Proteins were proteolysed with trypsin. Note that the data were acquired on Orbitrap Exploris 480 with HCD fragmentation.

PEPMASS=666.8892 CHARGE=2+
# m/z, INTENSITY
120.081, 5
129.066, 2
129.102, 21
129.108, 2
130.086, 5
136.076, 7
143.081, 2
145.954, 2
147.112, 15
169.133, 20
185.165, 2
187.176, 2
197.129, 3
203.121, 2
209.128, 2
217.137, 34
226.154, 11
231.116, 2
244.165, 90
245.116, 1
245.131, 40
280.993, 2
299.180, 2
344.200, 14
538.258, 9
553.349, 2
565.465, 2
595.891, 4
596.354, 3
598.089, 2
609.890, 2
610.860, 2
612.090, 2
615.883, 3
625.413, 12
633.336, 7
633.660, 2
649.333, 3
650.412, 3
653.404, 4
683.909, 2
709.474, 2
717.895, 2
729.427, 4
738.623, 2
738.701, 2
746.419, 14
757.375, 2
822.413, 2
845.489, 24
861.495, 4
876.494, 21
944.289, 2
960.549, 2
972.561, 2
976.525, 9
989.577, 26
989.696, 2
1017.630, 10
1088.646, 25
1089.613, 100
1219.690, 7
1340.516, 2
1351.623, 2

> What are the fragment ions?
- y1, 147.112
- y2, 244.165
- y6, 729.427
- y7, 876.494
- y8, 989.577
- y9, 1088.646
- y10, 1219.690
- b2, 245.131
- b3, 344.200
- b7, 861.495
- b9, 1089.613
- y1-H2O, 129.102
- y1-NH3, 130.086
- y2-H2O, 226.154
- a2, 217.137
- internal MV-CO, 203.121
- internal MV, 231.116
- imm(F), 120.081

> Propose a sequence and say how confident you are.
IMVIFTRIDPK
Confidence: 99%

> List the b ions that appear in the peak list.
b2, b3, b7 and b9.